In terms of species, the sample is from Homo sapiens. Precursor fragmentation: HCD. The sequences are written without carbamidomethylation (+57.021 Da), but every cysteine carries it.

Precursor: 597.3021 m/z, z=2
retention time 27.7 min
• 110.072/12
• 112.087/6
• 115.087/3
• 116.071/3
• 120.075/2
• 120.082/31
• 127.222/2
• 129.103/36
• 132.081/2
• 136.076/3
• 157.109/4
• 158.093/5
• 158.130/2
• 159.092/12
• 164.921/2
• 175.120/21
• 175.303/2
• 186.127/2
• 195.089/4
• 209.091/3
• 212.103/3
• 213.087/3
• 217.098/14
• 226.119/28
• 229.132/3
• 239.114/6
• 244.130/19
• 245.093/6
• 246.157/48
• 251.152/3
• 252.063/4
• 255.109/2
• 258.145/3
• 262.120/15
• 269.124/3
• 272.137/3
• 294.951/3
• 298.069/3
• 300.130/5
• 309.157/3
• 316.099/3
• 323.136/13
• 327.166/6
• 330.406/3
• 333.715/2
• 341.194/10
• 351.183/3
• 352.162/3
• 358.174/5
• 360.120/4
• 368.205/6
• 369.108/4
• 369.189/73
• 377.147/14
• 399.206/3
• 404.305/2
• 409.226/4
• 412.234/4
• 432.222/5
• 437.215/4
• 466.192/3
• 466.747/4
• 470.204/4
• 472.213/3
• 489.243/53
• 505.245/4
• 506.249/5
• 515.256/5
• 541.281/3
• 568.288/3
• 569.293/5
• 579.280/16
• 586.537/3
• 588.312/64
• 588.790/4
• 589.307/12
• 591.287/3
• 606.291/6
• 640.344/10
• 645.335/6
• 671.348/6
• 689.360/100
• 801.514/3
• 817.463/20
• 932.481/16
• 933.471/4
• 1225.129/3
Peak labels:
y1 +R 175.120
y2 +A 246.157
y4 +GE 432.222
y5 +G 489.243
y6 +V 588.312
y7 +T 689.360
y8 +K 817.463
y9 +D 932.481
y9(2+) 466.747
b2 +FN 262.120
b3 +D 377.147
b4 +K 505.245
b5 +T 606.291
y1-H2O 157.109
y1-NH3 158.093
y2-NH3 229.132
y3-NH3 358.174
y5-NH3 472.213
y7-H2O 671.348
y10-NH3(2+) 515.256
b2-NH3 245.093
b3-NH3 360.120
precursor-NH3(2+) 588.790
int DK 244.130
int TVG 258.145
imm. R-NH3 112.087
imm. F 120.082
Matches: {"FNDKTVGGEAR": "almost certain"}
Calculated mass: 1192.5836 Da
Share of listed intensity explained: 54%
Source protein: Methionine synthase (MTR, Q99707)
Residues: 997-1007
Order taken from the database: F1-N2, G8-E9